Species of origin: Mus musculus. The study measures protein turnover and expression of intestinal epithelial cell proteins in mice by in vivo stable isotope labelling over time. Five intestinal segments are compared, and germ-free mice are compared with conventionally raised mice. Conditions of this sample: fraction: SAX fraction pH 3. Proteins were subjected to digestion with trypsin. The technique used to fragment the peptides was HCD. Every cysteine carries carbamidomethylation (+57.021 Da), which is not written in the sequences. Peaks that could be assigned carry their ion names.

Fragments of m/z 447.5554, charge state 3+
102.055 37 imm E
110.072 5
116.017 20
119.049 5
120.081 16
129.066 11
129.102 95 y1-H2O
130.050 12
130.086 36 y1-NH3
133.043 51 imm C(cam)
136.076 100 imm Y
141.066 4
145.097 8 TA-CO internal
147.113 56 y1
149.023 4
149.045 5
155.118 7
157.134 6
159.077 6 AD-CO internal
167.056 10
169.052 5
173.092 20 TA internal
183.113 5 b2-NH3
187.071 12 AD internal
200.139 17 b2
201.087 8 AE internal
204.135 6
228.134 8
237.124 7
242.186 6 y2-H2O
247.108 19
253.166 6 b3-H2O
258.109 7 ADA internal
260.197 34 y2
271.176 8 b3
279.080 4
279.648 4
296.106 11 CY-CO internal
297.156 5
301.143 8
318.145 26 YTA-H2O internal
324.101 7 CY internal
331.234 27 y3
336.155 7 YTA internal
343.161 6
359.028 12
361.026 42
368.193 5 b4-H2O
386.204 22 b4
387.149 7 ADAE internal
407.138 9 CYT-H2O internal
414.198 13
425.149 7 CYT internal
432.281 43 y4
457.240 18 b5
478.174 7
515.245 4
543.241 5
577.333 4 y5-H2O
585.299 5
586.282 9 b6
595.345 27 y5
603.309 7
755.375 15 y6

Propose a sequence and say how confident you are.
1. AKADAECYTALK | 0.99